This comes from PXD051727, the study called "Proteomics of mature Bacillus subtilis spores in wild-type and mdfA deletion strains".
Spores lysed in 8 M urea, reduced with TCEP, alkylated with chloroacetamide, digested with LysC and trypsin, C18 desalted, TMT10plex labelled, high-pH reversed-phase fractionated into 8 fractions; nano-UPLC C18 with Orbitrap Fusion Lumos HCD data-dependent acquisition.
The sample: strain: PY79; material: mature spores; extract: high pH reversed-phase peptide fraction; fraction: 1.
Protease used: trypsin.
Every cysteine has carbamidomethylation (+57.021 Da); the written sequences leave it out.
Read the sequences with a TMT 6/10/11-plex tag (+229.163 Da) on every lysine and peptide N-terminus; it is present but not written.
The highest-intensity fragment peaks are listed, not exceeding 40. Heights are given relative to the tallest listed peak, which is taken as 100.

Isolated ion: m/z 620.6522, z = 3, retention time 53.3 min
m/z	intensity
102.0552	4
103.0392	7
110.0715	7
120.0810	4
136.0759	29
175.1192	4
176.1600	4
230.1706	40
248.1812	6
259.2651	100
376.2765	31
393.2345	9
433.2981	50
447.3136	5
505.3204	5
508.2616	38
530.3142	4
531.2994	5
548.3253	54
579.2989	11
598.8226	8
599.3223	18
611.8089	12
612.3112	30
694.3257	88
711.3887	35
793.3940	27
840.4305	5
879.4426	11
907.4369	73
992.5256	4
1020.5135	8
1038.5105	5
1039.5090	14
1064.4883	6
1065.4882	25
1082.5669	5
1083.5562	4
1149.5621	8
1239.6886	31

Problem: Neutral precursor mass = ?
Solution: 1858.935 Da, the result of (m/z minus 1.00728) times 3.

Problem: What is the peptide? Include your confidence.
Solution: YDADVNLEYN[Deamidated]GK
Estimated probability: 99%

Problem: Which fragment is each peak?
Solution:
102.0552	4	imm E
103.0392	7	unassigned
110.0715	7	unassigned
120.0810	4	unassigned
136.0759	29	imm Y
175.1192	4	unassigned
176.1600	4	unassigned
230.1706	40	tag ion
248.1812	6	unassigned
259.2651	100	unassigned
376.2765	31	y1
393.2345	9	b1
433.2981	50	y2
447.3136	5	unassigned
505.3204	5	unassigned
508.2616	38	b2
530.3142	4	y3-H2O
531.2994	5	y3-NH3
548.3253	54	y3
579.2989	11	b3
598.8226	8	unassigned
599.3223	18	unassigned
611.8089	12	unassigned
612.3112	30	unassigned
694.3257	88	b4
711.3887	35	y4
793.3940	27	b5
840.4305	5	y5
879.4426	11	a6
907.4369	73	b6
992.5256	4	a7
1020.5135	8	b7
1038.5105	5	unassigned
1039.5090	14	unassigned
1064.4883	6	unassigned
1065.4882	25	unassigned
1082.5669	5	unassigned
1083.5562	4	unassigned
1149.5621	8	b8
1239.6886	31	unassigned